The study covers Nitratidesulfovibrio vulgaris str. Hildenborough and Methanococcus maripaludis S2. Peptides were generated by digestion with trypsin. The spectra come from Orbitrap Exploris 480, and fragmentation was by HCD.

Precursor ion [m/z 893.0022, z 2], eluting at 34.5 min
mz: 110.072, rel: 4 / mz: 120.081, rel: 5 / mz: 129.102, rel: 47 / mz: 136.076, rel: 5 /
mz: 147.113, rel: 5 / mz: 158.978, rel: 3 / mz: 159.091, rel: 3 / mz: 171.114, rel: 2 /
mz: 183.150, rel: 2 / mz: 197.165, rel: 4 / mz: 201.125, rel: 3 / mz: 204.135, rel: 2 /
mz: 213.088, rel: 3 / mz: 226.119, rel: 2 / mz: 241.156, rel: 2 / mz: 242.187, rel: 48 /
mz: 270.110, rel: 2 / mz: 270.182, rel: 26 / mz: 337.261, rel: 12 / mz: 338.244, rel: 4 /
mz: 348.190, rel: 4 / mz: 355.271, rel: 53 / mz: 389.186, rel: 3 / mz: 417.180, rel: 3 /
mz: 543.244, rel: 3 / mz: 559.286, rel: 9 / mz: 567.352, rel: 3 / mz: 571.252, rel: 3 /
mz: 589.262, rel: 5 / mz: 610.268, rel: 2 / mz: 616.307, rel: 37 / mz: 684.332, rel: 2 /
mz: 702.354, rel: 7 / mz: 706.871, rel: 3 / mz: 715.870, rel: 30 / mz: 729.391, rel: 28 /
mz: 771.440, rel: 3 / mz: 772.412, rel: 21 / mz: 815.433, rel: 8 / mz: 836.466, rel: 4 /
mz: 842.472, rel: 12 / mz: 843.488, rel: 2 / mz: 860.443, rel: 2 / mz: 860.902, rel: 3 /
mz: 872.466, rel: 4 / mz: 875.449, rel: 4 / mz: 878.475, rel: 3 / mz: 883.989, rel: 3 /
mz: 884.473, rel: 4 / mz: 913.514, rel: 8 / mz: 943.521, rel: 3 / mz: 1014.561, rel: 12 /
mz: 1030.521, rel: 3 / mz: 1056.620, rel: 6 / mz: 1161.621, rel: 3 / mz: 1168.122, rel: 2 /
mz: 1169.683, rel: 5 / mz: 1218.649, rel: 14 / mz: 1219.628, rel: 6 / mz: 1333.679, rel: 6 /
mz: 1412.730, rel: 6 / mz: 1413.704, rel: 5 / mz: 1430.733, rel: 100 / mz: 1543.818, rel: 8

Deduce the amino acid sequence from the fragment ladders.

Precursor at m/z 893.0022 and 2+, hence neutral mass 1783.990 Da.

For the y series, read from the C-terminus and start from water plus a proton (19.018):
y1 147.113: +128.095 = K
y2 204.135: +57.022 = G
y4 348.190: +144.055 = perhaps G + S (order unknown)
y6 559.286: +211.096 = perhaps N + P (order unknown)
y7 616.307: +57.021 = G
y8 729.391: +113.084 = L/I
y9 842.472: +113.081 = L/I
y10 913.514: +71.042 = A
y11 1014.561: +101.047 = T
y12 1161.621: +147.060 = F
y13 1218.649: +57.028 = G
y14 1333.679: +115.030 = D
y15 1430.733: +97.054 = P
y16 1543.818: +113.085 = L/I
From the end of the y ladder to the whole peptide (MH+): 241.18 = perhaps K + L/I (order unknown)

We read the b series from the N-terminus, starting from a proton (1.007):
b2 242.187: +241.180 = perhaps K + L/I (order unknown)
b3 355.271: +113.084 = L/I
b5 567.352: +212.081 = perhaps D + P (order unknown)
b7 771.440: +204.088 = perhaps F + G (order unknown)
b9 943.521: +172.081 = perhaps A + T (order unknown)
b10 1056.620: +113.099 = L/I

These steps get as far as <gap 241.180>LPDGFTALLG<gap 211.096><gap 144.055>GK, leaving the gaps open. Any L could be I.

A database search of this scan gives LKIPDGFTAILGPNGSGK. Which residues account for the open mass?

The gap of 241.180 is LK, calculated 241.179.
The gap of 211.096 is PN, calculated 211.096.
The gap of 144.055 is GS, calculated 144.053.
Whole peptide: calculated 1783.983 Da, measured 1783.990.

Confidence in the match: high
Fragment assignments: imm F = 120.081, y1-H2O = 129.102, y1 = 147.113, int LG = 171.114, y2 = 204.135, int PD = 213.088, b2 = 242.187, int PDG = 270.110, b3-H2O = 337.261, b3-NH3 = 338.244, y4 = 348.190, b3 = 355.271, int PDGF = 417.180, y6 = 559.286, b5 = 567.352, int PDGFTA = 589.262, y7 = 616.307, y15-H2O²⁺ = 706.871, y15²⁺ = 715.870, y8 = 729.391, b7 = 771.440, y16²⁺ = 772.412, y17²⁺ = 836.466, y9 = 842.472, parent-H2O²⁺ = 883.989, y10 = 913.514, b9 = 943.521, y11 = 1014.561, b10 = 1056.620, y12 = 1161.621, y13 = 1218.649, y14 = 1333.679, y15-H2O = 1412.730, y15-NH3 = 1413.704, y15 = 1430.733, y16 = 1543.818